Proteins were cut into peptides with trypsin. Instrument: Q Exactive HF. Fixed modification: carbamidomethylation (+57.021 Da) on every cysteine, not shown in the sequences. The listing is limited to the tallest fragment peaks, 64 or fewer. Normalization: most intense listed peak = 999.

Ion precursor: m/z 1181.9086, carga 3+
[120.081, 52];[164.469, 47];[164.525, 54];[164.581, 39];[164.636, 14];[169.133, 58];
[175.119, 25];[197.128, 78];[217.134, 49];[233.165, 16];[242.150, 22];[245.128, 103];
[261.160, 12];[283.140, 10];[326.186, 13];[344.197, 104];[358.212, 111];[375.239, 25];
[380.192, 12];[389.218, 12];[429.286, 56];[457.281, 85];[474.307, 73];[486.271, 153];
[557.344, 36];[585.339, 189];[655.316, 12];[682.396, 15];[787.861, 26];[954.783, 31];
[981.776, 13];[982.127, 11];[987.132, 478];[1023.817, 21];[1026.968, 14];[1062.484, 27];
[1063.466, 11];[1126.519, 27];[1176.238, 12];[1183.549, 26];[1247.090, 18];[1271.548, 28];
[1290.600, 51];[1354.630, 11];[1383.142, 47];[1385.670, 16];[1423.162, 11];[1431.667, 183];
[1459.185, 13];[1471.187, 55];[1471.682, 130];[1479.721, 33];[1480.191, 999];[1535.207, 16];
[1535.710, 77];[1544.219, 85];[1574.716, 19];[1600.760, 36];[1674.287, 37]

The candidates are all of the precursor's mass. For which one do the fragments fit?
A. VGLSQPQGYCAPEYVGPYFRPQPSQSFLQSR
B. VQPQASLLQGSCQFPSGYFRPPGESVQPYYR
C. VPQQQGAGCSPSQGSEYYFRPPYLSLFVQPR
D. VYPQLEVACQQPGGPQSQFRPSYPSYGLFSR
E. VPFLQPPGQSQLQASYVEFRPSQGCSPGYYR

Candidate E, VPFLQPPGQSQLQASYVEFRPSQGCSPGYYR.

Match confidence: 0.99
Ions assigned:
imm. F: 120.081
a2: 169.133
y1: 175.119
b2: 197.128
PF-CO internal: 217.134
FL-CO internal: 233.165
LQ internal: 242.150
PF internal: 245.128
FL internal: 261.160
PGQ internal: 283.140
b3-H2O: 326.186
b3: 344.197
PFL internal: 358.212
QPPG internal: 380.192
FLQ internal: 389.218
a4: 429.286
b4: 457.281
PFLQ internal: 486.271
a5: 557.344
b5: 585.339
y5: 655.316
b6: 682.396
y13++: 787.861
y17++: 1026.968
y18++: 1062.484
y19++: 1126.519
prec-NH3+++: 1176.238
y21++: 1247.090
y11: 1271.548
y22++: 1290.600
y23++: 1354.630
y24++: 1383.142
y25-NH3++: 1423.162
y25++: 1431.667
y26-H2O++: 1471.187
y26-NH3++: 1471.682
y26++: 1480.191
y27-H2O++: 1535.207
y27-NH3++: 1535.710
y27++: 1544.219
y13: 1574.716
y28++: 1600.760
y29++: 1674.287